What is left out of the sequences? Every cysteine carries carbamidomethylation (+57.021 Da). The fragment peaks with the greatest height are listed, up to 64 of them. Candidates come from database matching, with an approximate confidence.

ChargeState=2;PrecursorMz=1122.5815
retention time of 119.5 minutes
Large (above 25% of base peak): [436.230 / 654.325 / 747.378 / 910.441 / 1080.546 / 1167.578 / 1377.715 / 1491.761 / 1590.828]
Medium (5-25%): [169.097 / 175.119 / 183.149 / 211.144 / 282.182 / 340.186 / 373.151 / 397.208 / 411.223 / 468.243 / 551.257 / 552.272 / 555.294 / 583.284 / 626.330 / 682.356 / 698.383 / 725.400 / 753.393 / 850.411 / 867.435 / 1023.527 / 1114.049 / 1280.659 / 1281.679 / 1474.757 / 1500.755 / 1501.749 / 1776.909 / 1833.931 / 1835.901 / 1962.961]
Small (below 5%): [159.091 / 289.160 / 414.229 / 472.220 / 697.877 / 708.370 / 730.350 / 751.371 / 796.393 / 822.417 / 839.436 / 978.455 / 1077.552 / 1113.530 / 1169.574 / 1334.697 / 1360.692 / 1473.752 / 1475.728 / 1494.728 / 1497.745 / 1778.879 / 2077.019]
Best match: APIEGWVNPLSGLYPVDFNR
Confidence: 99%
PTMs: none
Molecular formula: C105H154N26O29
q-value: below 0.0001
From protein: Inner spore coat protein (BATR1942_18400, A0ABM5M311)
Position in protein: 232-251
Organism: Bacillus atrophaeus
Measured neutral mass: 2243.148 Da
Ion assignments:
| m/z | ion |
|---|---|
| 159.09 | Imm-W |
| 169.10 | b2 |
| 175.12 | y1 |
| 183.15 | internal-PI-CO |
| 211.14 | internal-PI |
| 282.18 | b3 |
| 289.16 | y2 |
| 340.19 | internal-PIE |
| 373.15 | internal-EGW |
| 397.21 | internal-PIEG |
| 411.22 | b4 |
| 436.23 | y3 |
| 468.24 | b5 |
| 472.22 | internal-EGWV |
| 551.26 | y4 |
| 583.28 | internal-PIEGW |
| 626.33 | a6 |
| 654.33 | b6 |
| 682.36 | internal-PIEGWV |
| 725.40 | a7 |
| 730.35 | y6-NH3 |
| 747.38 | y6 |
| 753.39 | b7 |
| 839.44 | a8 |
| 850.41 | b8-NH3 |
| 867.44 | b8 |
| 910.44 | y7 |
| 1023.53 | y8 |
| 1080.55 | y9 |
| 1167.58 | y10 |
| 1280.66 | y11 |
| 1360.69 | y12-NH3 |
| 1377.72 | y12 |
| 1473.75 | y13-H2O |
| 1491.76 | y13 |
| 1590.83 | y14 |
| 1776.91 | y15 |
| 1833.93 | y16 |
| 1962.96 | y17 |

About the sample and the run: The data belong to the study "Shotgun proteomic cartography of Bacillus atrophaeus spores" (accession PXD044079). The analysed material came from Bacillus atrophaeus ATCC 9372. Recorded for this sample: strain: ATCC 9372; material: spores; extract: SDS-PAGE single band, trypsin digest. Protease for the digest: trypsin. Source instrument: Q Exactive HF.